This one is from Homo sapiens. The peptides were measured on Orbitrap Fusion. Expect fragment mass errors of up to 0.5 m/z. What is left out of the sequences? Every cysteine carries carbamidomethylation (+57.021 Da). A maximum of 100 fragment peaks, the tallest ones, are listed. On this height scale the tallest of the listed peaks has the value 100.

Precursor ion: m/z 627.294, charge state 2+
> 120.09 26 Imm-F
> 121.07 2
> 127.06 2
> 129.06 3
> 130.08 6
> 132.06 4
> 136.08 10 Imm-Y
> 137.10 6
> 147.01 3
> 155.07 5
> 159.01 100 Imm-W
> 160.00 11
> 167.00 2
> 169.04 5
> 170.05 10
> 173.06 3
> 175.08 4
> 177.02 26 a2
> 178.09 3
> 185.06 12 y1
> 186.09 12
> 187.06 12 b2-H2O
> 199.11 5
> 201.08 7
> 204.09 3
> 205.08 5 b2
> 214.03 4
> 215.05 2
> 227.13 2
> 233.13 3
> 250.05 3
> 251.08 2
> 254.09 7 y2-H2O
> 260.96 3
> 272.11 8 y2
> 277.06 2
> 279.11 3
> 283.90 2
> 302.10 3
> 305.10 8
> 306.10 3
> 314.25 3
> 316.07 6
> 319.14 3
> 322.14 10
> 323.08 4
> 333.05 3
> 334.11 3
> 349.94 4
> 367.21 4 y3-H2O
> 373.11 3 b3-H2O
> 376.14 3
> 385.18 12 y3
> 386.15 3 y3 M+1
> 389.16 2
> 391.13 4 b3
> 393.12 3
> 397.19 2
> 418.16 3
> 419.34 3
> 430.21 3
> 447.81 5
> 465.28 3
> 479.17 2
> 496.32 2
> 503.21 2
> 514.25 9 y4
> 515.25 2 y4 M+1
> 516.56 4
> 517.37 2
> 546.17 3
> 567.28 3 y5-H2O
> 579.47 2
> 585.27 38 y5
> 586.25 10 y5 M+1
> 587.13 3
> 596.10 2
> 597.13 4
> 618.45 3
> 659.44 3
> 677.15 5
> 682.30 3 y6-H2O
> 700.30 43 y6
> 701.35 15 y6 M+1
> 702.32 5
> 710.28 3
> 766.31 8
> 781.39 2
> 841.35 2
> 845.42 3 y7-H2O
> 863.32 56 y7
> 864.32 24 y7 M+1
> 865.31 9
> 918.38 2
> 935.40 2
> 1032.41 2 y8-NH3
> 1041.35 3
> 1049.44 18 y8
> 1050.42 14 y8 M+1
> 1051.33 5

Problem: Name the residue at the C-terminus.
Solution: Arginine (R).

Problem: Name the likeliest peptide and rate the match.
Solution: GFWYDAEISR[Label:13C(6)15N(4)]
ID confidence: 99%

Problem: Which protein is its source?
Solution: E3 ubiquitin-protein ligase UHRF1 (UHRF1, Q96T88), residues 236 to 245.

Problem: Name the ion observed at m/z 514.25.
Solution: The peak at m/z 514.25 belongs to y4, i.e. the last 4 residues (EISR), charge 1+.

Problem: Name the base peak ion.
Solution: The signal at m/z 159.01 corresponds to Imm-W, namely the immonium ion of tryptophan.